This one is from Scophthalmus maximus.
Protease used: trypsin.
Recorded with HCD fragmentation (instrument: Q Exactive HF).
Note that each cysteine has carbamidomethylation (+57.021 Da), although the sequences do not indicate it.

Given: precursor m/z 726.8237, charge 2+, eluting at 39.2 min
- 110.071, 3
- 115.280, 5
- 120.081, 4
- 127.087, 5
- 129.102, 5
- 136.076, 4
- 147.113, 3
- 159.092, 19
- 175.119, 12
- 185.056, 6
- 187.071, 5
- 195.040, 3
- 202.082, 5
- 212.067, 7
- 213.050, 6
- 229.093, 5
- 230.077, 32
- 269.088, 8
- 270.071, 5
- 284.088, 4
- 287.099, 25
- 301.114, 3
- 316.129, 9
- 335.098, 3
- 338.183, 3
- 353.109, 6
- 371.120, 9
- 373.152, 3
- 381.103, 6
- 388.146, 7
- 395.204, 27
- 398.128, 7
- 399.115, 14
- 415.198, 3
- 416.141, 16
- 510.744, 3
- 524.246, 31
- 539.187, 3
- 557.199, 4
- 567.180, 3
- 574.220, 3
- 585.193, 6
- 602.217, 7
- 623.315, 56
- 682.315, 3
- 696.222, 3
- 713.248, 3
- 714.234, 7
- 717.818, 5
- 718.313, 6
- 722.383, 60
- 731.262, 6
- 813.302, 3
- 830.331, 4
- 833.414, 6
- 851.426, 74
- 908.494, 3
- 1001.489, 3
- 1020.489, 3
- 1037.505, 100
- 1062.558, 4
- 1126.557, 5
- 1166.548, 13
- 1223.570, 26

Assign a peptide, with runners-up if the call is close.
DNGEWEVVEGYR 0.99

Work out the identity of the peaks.
imm. Y 136.076, imm. W 159.092, y1 175.119, int GE 187.071, a2 202.082, b2-H2O 212.067, b2-NH3 213.050, b2 230.077, b3-H2O 269.088, b3-NH3 270.071, b3 287.099, int NGE 301.114, int EW 316.129, y2 338.183, int GEW 373.152, a4 388.146, y3 395.204, b4-H2O 398.128, b4-NH3 399.115, int WEV 415.198, b4 416.141, y8-NH3++ 510.744, y4 524.246, b5-NH3 585.193, b5 602.217, y5 623.315, b6-H2O 713.248, b6-NH3 714.234, p-H2O++ 717.818, p-NH3++ 718.313, y6 722.383, b6 731.262, b7-NH3 813.302, b7 830.331, y7-H2O 833.414, y7 851.426, y8 1037.505, y9 1166.548, y10 1223.570

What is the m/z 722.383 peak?
Ion: y6. m/z: 722.383. Corresponds to the last 6 residues (VVEGYR), charge 1+.

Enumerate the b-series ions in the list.
b2, b3, b4, b5, b6 and b7.

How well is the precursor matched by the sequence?
With a calculated m/z of 726.8231, the error comes to +0.8 ppm.

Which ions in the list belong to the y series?
y1, y2, y3, y4, y5, y6, y7, y8, y9 and y10.